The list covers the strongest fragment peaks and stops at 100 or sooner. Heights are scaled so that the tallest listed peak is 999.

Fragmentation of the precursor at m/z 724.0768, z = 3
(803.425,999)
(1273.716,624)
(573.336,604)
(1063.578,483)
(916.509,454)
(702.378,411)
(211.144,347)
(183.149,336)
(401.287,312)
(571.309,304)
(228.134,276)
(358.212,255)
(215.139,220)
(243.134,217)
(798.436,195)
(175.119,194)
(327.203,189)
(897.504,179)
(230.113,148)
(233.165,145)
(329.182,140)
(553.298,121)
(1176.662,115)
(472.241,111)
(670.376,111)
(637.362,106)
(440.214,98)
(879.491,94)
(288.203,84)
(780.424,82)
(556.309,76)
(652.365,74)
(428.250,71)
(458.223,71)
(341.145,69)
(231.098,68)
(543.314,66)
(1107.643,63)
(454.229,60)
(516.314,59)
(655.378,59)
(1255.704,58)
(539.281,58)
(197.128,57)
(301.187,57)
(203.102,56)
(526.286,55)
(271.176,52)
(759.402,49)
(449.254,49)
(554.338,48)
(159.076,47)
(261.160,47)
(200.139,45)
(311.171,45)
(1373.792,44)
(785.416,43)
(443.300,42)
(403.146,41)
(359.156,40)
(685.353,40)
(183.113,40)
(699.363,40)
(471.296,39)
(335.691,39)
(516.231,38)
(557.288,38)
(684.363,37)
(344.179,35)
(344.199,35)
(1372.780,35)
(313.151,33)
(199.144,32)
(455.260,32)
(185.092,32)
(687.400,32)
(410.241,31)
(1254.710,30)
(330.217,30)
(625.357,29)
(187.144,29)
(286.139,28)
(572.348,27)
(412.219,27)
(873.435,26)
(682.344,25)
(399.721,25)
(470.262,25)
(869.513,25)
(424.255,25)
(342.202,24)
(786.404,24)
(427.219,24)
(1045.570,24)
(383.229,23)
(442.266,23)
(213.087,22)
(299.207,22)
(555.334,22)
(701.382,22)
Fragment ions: internal TG at 159.08; y1 at 175.12; internal PL-CO at 183.15; internal VP at 197.13; internal VV at 199.14; internal VQ-CO at 200.14; internal ET-CO at 203.10; internal PL at 211.14; internal ET-H2O at 213.09; a2 at 215.14; internal VQ at 228.13; internal TGA at 230.11; internal ET at 231.10; internal LF-CO at 233.17; b2 at 243.13; internal LF at 261.16; y2-NH3 at 271.18; internal GDI at 286.14; y2 at 288.20; internal VVQ at 327.20; internal TGAV at 329.18; internal DII at 342.20; b3 at 344.18; internal PLF at 358.21; internal ETGA at 359.16; y3 at 401.29; internal TEGD at 403.15; internal VQVP at 424.26; b5-H2O at 454.23; internal PLFI at 471.30; b5 at 472.24; y4 at 516.31; a6 at 543.31; b6-H2O at 553.30; y5-NH3 at 556.31; b6 at 571.31; internal PLFIT at 572.35; y5 at 573.34; y11++ at 637.36; b7-H2O at 652.37; b7 at 670.38; y6-H2O at 684.36; y6-NH3 at 685.35; internal PLFITE at 701.38; y6 at 702.38; b8-H2O at 780.42; y7-H2O at 785.42; y7-NH3 at 786.40; b8 at 798.44; y7 at 803.43; a9 at 869.51; b9-H2O at 879.49; b9 at 897.50; y8 at 916.51; y9-H2O at 1045.57; y9 at 1063.58; b11 at 1107.64; y10 at 1176.66; b12 at 1254.71; y11-H2O at 1255.70; y11 at 1273.72; y12 at 1372.78; y12 M+1 at 1373.79
Leading candidate: LETGAVVQVPLFITEGDIIR 99%
Mods: none
Monoisotopic mass: 2169.2045 Da
Error: +1.9 ppm
Explained intensity: 86%
Bond coverage: 17 of 19
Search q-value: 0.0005
Source protein: Elongation factor P (efp, B5Y8M4)
Observed mass: 2169.209 Da
Residues whose order the peaks leave open: L1-E2, G4-A5

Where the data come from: Sample conditions: organism: SEM1b microbial consortium (Ruminiclostridium thermocellum, Coprothermobacter proteolyticus, Methanothermobacter thermautotrophicus and others); material: cells from culture; medium: spruce cellulose medium; time: 13 h. The proteins were cleaved with trypsin. Instrument used: Q Exactive. Fragmentation used: HCD.